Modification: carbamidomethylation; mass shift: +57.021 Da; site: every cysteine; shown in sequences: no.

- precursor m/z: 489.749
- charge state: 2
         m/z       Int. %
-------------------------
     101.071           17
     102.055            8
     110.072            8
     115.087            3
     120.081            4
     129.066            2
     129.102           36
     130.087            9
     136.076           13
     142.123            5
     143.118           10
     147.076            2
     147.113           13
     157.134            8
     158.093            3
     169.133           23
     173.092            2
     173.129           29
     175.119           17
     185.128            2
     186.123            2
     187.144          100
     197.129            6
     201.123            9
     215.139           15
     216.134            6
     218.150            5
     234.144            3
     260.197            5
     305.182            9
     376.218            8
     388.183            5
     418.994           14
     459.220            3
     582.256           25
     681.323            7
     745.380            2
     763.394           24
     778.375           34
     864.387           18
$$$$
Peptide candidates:
* SLPVSCTSK: confident, 99%
Mods: only the fixed ones
Calculated monoisotopic mass: 977.4852 Da
Share of listed intensity explained: 33%
Cleavages seen: 5 of 8
Observed mass: 977.483 Da
Fragment ions:
y1 147.113
y2 234.144
y5 582.256
y6 681.323
y7 778.375
b2 201.123
y1-H2O 129.102
y1-NH3 130.087
y2-H2O 216.134
a2 173.129

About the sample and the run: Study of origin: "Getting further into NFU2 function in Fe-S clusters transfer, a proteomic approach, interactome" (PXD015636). Species of origin: Arabidopsis thaliana. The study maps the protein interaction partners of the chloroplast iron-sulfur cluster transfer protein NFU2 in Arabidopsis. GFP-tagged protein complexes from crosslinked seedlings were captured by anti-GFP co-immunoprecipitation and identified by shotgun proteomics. The sample was digested using trypsin. For these measurements the instrument was Q Exactive. These are deconvoluted peaks, so an ion of higher charge, the precursor included, can appear at its 1+ m/z.